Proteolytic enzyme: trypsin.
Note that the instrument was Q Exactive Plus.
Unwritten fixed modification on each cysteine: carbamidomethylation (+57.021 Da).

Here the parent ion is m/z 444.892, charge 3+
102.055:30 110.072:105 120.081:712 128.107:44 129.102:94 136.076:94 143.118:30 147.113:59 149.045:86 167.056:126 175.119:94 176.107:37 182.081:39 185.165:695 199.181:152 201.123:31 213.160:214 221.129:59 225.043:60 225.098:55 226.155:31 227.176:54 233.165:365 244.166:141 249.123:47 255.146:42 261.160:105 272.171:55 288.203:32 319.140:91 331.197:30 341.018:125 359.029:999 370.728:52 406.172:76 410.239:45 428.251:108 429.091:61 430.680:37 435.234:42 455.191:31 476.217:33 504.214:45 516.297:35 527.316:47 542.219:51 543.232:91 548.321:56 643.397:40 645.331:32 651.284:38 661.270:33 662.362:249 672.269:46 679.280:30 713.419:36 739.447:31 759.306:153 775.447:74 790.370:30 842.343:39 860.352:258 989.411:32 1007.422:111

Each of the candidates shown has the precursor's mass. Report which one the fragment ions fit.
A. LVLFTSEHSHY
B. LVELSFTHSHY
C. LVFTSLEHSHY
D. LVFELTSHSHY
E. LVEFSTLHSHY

A, i.e. LVLFTSEHSHY. b and y ions matched to peaks: 11 for A, 5 for B, 6 for C, 5 for D and 5 for E.

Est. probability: 99%
Fragment annotation:
E immonium	102.055
H immonium	110.072
F immonium	120.081
Y immonium	136.076
y1	182.081
a2	185.165
b2	213.160
internal FT-CO	221.129
internal HS	225.098
internal LF-CO	233.165
internal FT	249.123
internal LF	261.160
y2	319.140
y3	406.172
y7 2+	430.680
internal TSEH	455.191
y8 2+	504.214
y4	543.232
y5	672.269
y6	759.306
y7-H2O	842.343
y7	860.352
y8-H2O	989.411
y8	1007.422